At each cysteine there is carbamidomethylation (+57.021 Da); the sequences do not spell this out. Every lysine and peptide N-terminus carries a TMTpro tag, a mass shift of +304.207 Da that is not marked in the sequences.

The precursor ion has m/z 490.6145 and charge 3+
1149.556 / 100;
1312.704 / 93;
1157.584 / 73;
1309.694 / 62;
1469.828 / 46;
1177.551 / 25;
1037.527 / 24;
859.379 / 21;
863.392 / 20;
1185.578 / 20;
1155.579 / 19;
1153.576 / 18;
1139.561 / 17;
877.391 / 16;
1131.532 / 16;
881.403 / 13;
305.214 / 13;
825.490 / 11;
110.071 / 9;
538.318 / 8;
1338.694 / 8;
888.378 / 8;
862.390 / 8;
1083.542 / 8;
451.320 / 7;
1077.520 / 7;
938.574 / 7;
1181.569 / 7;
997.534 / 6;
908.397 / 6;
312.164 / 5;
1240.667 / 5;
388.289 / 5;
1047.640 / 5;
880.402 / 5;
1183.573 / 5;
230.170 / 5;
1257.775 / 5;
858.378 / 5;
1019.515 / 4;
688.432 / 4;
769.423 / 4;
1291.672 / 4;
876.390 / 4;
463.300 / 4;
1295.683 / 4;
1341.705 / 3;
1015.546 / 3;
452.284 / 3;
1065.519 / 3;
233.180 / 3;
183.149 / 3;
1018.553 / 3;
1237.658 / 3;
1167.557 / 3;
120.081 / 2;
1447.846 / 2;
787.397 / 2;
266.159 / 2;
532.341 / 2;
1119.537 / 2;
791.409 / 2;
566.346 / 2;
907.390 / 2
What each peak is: no ion series assigned
Sequences that fit: not identified
Observed mass: 1468.822 Da

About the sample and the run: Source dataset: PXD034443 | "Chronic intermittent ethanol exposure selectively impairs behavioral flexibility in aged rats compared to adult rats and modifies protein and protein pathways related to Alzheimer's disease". The sample was sourced from Rattus norvegicus. Sample details: material: hippocampus; time: aged (70 weeks old at start); tmt mix: ethanol gavage and water gavage rats; fraction: 15. Protease for the digest: trypsin. Data acquired on Q Exactive HF.